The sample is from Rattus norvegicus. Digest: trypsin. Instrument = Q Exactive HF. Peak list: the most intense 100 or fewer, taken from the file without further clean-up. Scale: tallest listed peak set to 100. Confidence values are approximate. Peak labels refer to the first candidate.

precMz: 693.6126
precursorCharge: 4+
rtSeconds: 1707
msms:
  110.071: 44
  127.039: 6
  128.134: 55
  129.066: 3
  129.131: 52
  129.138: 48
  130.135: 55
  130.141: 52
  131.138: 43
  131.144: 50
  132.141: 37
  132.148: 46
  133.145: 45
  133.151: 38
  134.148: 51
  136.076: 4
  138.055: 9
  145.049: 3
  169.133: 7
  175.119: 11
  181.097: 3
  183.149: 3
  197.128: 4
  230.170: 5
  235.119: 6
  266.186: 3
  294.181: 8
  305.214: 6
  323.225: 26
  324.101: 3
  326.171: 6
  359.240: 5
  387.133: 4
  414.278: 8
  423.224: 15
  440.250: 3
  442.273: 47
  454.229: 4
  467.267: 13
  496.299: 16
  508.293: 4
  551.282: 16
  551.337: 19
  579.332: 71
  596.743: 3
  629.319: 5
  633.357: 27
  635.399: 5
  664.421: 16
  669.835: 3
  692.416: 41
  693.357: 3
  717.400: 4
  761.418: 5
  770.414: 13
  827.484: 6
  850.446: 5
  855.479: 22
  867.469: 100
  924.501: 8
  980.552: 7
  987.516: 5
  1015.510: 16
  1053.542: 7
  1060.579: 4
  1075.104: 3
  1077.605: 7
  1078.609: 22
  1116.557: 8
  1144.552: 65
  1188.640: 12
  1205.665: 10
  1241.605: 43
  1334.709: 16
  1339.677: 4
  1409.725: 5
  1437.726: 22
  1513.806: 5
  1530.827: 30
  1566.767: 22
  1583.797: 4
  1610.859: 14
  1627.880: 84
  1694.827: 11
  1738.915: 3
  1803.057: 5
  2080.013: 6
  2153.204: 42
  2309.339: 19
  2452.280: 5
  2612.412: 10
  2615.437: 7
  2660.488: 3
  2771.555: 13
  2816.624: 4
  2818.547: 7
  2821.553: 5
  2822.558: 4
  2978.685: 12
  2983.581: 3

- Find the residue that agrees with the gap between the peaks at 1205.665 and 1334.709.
  The spacing of 129.044 matches glutamate (E), whose residue mass is 129.043.

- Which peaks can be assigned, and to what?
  [(110.071, "immonium H"), (128.134, "tag reporter"), (129.131, "tag reporter"), (129.138, "tag reporter"), (130.135, "tag reporter"), (130.141, "tag reporter"), (131.138, "tag reporter"), (131.144, "tag reporter"), (132.141, "tag reporter"), (132.148, "tag reporter"), (133.145, "tag reporter"), (133.151, "tag reporter"), (134.148, "tag reporter"), (136.076, "immonium Y"), (169.133, "internal PV-CO"), (175.119, "y1"), (197.128, "internal PV"), (235.119, "internal PH"), (294.181, "internal PPV"), (305.214, "intact tag"), (324.101, "internal YC[+57.0215]"), (326.171, "internal PVE"), (359.240, "y3"), (387.133, "internal C[+57.0215]EP"), (414.278, "a1"), (423.224, "internal EPPV"), (442.273, "b1"), (454.229, "internal PVEQ"), (496.299, "y4"), (551.282, "internal PPVEQ"), (551.337, "a2"), (579.332, "b2"), (633.357, "y5"), (664.421, "a3"), (669.835, "b8++"), (693.357, "internal PHHHAL"), (770.414, "y6"), (827.484, "a4"), (850.446, "y7-NH3"), (855.479, "b4"), (867.469, "y7"), (980.552, "y8"), (987.516, "a5"), (1015.510, "b5"), (1060.579, "y9-NH3"), (1077.605, "y9"), (1116.557, "a6"), (1144.552, "b6"), (1188.640, "y10-NH3"), (1205.665, "y10"), (1241.605, "b7"), (1334.709, "y11"), (1409.725, "a9"), (1437.726, "b9"), (1513.806, "y13-NH3"), (1530.827, "y13"), (1566.767, "b10"), (1610.859, "y14-NH3"), (1627.880, "y14"), (1694.827, "b11"), (1738.915, "y15-H2O"), (2080.013, "y17")]

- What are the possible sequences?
  - [+304.2071]-HHLYC[+57.0215]EPPVEQPLPHHHALR [0.99]

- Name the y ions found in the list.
  y1, y3, y4, y5, y6, y7, y8, y9, y10, y11, y13, y14 and y17.

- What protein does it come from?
  Plexin-B1 (Plxnb1, D3ZDX5), residues 1419 to 1438.

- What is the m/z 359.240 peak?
  The peak at m/z 359.240 comes from y3, that is, the last 3 residues (ALR), charge 1+.